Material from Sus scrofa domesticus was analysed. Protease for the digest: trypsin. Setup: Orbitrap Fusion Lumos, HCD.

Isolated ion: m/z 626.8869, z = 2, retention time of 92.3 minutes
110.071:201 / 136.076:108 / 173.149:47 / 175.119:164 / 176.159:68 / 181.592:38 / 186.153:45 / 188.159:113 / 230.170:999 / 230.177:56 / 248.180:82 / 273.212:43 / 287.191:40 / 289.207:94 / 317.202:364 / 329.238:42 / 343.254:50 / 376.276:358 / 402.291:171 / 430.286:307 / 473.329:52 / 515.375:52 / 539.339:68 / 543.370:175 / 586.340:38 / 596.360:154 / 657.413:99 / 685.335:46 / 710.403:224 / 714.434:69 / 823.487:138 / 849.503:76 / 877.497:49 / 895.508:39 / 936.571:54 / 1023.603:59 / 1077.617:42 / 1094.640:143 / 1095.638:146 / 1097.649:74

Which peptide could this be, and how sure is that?
(tmt)-SIINGYK(tmt) (confidence 99%)

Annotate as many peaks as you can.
{"136.076": "Y immonium", "230.170": "intact tag", "289.207": "a1", "317.202": "b1", "376.276": "y1", "402.291": "a2", "430.286": "b2", "515.375": "a3", "539.339": "y2", "543.370": "b3", "596.360": "y3", "657.413": "b4", "710.403": "y4", "714.434": "b5", "823.487": "y5", "849.503": "a6", "877.497": "b6", "936.571": "y6"}